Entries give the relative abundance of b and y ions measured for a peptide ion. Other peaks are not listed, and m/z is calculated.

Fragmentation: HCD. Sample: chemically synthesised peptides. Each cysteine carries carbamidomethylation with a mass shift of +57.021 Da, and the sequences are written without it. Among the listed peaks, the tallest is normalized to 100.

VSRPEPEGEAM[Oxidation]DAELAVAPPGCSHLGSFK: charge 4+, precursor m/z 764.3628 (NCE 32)
147.113   6.8 (y(1))
187.108   2.9 (b(2))
343.209   4.5 (b(3))
438.235   1.8 (y(4))
491.235   3.7 (b(9)^2)
526.754   2.3 (b(10)^2)
545.261   15.0 (y(10)^2)
551.319   1.7 (y(5))
569.304   9.3 (b(5))
593.787   100.0 (y(11)^2)
600.272   2.2 (b(11)^2)
629.306   13.0 (y(12)^2)
657.785   6.1 (b(12)^2)
693.304   7.9 (b(13)^2)
714.359   3.2 (y(14)^2)
757.825   10.1 (b(14)^2)
775.410   2.5 (y(7))
795.400   8.8 (b(7))
814.367   5.0 (b(15)^2)
835.422   2.6 (y(16)^2)
849.886   3.1 (b(16)^2)
852.421   5.5 (b(8))
935.440   3.3 (y(8))
981.464   12.2 (b(9))
992.462   5.9 (y(9))
1052.501   6.5 (b(10))
1089.515   19.4 (y(10))
1186.567   23.7 (y(11))
1199.536   2.9 (b(11))
1257.604   6.2 (y(12))
1314.563   2.5 (b(12))

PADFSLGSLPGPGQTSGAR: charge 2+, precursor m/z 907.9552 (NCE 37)
169.097   8.8 (b(2))
175.119   4.6 (y(1))
246.156   0.4 (y(2))
284.124   55.4 (b(3))
303.178   2.5 (y(3))
390.210   4.1 (y(4))
431.193   7.3 (b(4))
464.236   1.4 (y(10)^2)
491.257   4.0 (y(5))
518.225   7.4 (b(5))
520.778   0.4 (y(11)^2)
619.316   1.2 (y(6))
631.309   1.6 (b(6))
676.337   1.7 (y(7))
688.330   0.7 (b(7))
773.390   7.3 (y(8))
775.362   1.7 (b(8))
830.411   8.4 (y(9))
927.464   100.0 (y(10))
1040.548   11.3 (y(11))
1127.580   10.7 (y(12))
1184.602   32.9 (y(13))
1297.686   12.1 (y(14))
1384.718   11.6 (y(15))
1531.786   2.6 (y(16))
1646.813   1.8 (y(17))
1717.850   0.7 (y(18))

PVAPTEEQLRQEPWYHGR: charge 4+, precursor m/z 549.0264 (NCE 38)
175.119   27.7 (y(1))
185.103   6.2 (y(3)^2)
197.128   75.4 (b(2))
232.140   18.4 (y(2))
266.635   3.5 (y(4)^2)
268.166   33.0 (b(3))
369.199   37.9 (y(3))
408.201   10.9 (y(6)^2)
532.263   42.9 (y(4))
561.301   3.5 (b(10)^2)
595.309   3.5 (b(6))
614.802   9.3 (y(9)^2)
625.330   2.9 (b(11)^2)
642.647   23.9 (y(15)^3)
666.326   2.8 (y(16)^3)
671.344   9.9 (y(10)^2)
689.852   4.0 (b(12)^2)
718.342   15.2 (y(5))
724.351   3.8 (b(7))
735.373   21.7 (y(11)^2)
799.895   28.3 (y(12)^2)
815.395   36.5 (y(6))
864.416   58.6 (y(13)^2)
914.940   100.0 (y(14)^2)
944.437   5.5 (y(7))
963.466   18.6 (y(15)^2)
1072.496   4.5 (y(8))

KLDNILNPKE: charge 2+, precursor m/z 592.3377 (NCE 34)
148.060   6.2 (y(1))
242.186   9.2 (b(2))
276.155   34.4 (y(2))
349.216   2.3 (b(6)^2)
357.213   15.4 (b(3))
373.208   100.0 (y(3))
406.237   1.2 (b(7)^2)
454.764   1.5 (b(8)^2)
471.256   5.9 (b(4))
487.251   25.0 (y(4))
518.811   0.9 (b(9)^2)
584.340   37.0 (b(5))
600.335   13.9 (y(5))
697.424   24.9 (b(6))
713.419   5.3 (y(6))
811.467   42.8 (b(7))
827.462   9.6 (y(7))
908.520   3.2 (b(8))
942.489   26.7 (y(8))
1036.615   1.0 (b(9))
1055.573   15.3 (y(9))

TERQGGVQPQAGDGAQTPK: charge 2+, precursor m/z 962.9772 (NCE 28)
147.113   6.1 (y(1))
244.166   94.8 (y(2))
345.213   31.1 (y(3))
387.199   5.5 (b(3))
473.272   5.7 (y(4))
601.330   100.0 (y(6))
726.845   6.1 (b(15)^2)
728.369   22.2 (b(7))
773.379   21.1 (y(8))
790.874   6.4 (b(16)^2)
841.398   51.5 (b(17)^2)
844.416   8.2 (y(9))
847.932   31.8 (y(17)^2)
856.427   91.7 (b(8))
1069.527   62.5 (y(11))
1081.538   12.2 (b(10))
1152.576   16.8 (b(11))
1324.624   86.8 (b(13))
1452.683   8.8 (b(15))
1580.741   14.2 (b(16))
1681.789   24.9 (b(17))

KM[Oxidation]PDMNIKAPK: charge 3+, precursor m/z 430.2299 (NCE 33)
147.113   100.0 (y(1))
244.166   88.1 (y(2))
276.138   11.2 (b(2))
315.203   31.1 (y(3))
443.298   22.2 (y(4))
488.217   26.2 (b(4))
507.276   25.0 (y(9)^2)
556.382   15.9 (y(5))
801.465   10.1 (y(7))
916.492   11.7 (y(8))

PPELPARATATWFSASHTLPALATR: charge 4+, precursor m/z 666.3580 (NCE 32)
175.119   6.9 (y(1))
195.113   2.3 (b(2))
314.692   5.1 (y(6)^2)
324.155   4.2 (b(3))
347.204   3.6 (y(3))
437.239   4.5 (b(4))
460.288   4.3 (y(4))
490.288   10.9 (y(9)^2)
531.325   4.1 (y(5))
553.304   6.2 (b(11)^2)
607.641   8.3 (b(17)^3)
612.838   3.0 (y(12)^2)
628.378   100.0 (y(6))
641.323   25.5 (b(18)^3)
646.343   7.5 (b(12)^2)
741.462   21.9 (y(7))
742.731   6.2 (y(21)^3)
763.394   8.7 (b(14)^2)
779.412   4.1 (y(14)^2)
780.425   14.0 (y(22)^3)
798.912   5.7 (b(15)^2)
823.440   8.7 (y(23)^3)
842.509   25.8 (y(8))
855.791   31.2 (y(24)^3)
979.568   8.4 (y(9))

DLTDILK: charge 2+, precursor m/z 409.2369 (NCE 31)
147.113   64.9 (y(1))
229.118   36.7 (b(2))
260.197   86.4 (y(2))
295.181   2.9 (y(5)^2)
330.166   78.3 (b(3))
373.281   37.7 (y(3))
445.193   5.4 (b(4))
488.308   23.2 (y(4))
589.356   100.0 (y(5))

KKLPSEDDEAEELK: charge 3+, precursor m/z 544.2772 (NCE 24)
129.102   24.1 (b(2)^2)
147.113   27.1 (y(1))
234.171   1.3 (b(4)^2)
257.197   7.3 (b(2))
260.197   62.5 (y(2))
277.687   4.8 (b(5)^2)
295.163   6.8 (y(5)^2)
342.208   32.9 (b(6)^2)
359.685   2.2 (y(6)^2)
370.281   26.7 (b(3))
389.239   15.1 (y(3))
399.721   48.3 (b(7)^2)
417.198   9.1 (y(7)^2)
457.235   52.8 (b(8)^2)
467.334   1.9 (b(4))
474.711   11.1 (y(8)^2)
518.282   41.5 (y(4))
521.756   52.6 (b(9)^2)
554.366   5.6 (b(5))
557.275   25.6 (b(10)^2)
582.749   2.9 (y(10)^2)
589.319   100.0 (y(5))
621.796   16.3 (b(11)^2)
631.275   60.6 (y(11)^2)
683.409   12.9 (b(6))
686.317   69.5 (b(12)^2)
687.817   23.8 (y(12)^2)
718.362   46.3 (y(6))
742.859   19.9 (b(13)^2)
751.865   31.5 (y(13)^2)
798.436   6.2 (b(7))
833.389   42.8 (y(7))
913.463   4.6 (b(8))
948.416   43.1 (y(8))
1042.505   2.9 (b(9))
1077.458   6.4 (y(9))
1164.490   3.0 (y(10))
1261.543   1.7 (y(11))
1371.627   0.8 (b(12))

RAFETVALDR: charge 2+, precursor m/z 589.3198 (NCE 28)
175.119   100.0 (y(1))
290.146   2.5 (y(2))
388.208   3.7 (b(7)^2)
403.230   3.3 (y(3))
474.267   3.8 (y(4))
504.257   14.4 (b(4))
605.304   4.5 (b(5))
674.383   17.7 (y(6))
704.373   13.5 (b(6))
775.410   17.6 (b(7))
803.426   4.3 (y(7))
888.494   11.0 (b(8))
950.494   8.9 (y(8))
1003.521   97.1 (b(9))
1021.531   24.0 (y(9))

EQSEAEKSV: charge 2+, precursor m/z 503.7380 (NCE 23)
118.086   14.4 (y(1))
205.118   24.1 (y(2))
258.108   25.4 (b(2))
333.213   35.1 (y(3))
345.140   2.5 (b(3))
375.187   15.1 (y(7)^2)
439.217   3.1 (y(8)^2)
445.199   4.0 (b(8)^2)
462.256   25.6 (y(4))
474.183   2.3 (b(4))
533.293   66.0 (y(5))
662.336   22.0 (y(6))
674.263   3.8 (b(6))
749.368   100.0 (y(7))
802.358   4.3 (b(7))
889.390   4.3 (b(8))

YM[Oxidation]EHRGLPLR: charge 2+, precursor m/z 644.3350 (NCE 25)
175.119   44.3 (y(1))
385.256   11.3 (y(3))
424.764   100.0 (y(7)^2)
489.286   4.3 (y(8)^2)
555.361   10.9 (y(5))
557.279   3.4 (b(9)^2)
733.309   5.4 (b(5))
903.414   9.8 (b(7))
1113.551   24.7 (b(9))